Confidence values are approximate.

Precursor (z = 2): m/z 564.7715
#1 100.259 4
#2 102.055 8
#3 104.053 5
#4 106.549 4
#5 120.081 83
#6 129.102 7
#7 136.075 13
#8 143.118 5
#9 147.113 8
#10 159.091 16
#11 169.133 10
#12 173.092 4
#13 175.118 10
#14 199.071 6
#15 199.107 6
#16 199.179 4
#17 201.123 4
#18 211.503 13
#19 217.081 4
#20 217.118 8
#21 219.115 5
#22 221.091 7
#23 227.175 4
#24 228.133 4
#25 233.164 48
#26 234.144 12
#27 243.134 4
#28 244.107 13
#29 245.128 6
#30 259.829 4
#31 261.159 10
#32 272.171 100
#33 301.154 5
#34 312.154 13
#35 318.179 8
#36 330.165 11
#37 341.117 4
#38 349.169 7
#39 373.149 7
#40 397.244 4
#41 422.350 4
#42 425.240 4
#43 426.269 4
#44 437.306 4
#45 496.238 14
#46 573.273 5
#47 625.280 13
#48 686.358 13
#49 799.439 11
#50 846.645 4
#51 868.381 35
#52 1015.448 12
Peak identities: 147.113 = y1; 234.144 = y2; 349.169 = y3; 496.238 = y4; 625.280 = y5; 868.381 = y7; 1015.448 = y8; 261.159 = b2; 318.179 = b3; 129.102 = y1-H2O; 217.118 = y2-NH3; 233.164 = a2; 244.107 = internal-GW; 373.149 = internal-GWE; 102.055 = imm. E; 120.081 = imm. F; 159.091 = imm. W
Putative IDs:
1. LFGWEFDSK (confidence 99%)
PTMs: none
Formula: C55H73N11O15
Error: -0.3 ppm
Bond coverage: 8 of 8
Protein match: thioredoxin-disulfide reductase (NADPH) (LOC116305390, A0A6P8IYX5)
Protein positions: 181-189
Precursor neutral mass: 1127.528 Da
Stretches of unproven order: none

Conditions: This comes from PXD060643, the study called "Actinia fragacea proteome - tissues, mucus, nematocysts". Taxonomy: Actinia fragacea. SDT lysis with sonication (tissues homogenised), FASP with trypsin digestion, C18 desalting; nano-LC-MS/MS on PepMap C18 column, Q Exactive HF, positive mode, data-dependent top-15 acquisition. Experimental condition: material: nematocysts; extract: SDT buffer protein extract, trypsin digest. Enzyme used for proteolysis: trypsin. These spectra were measured on Q Exactive HF.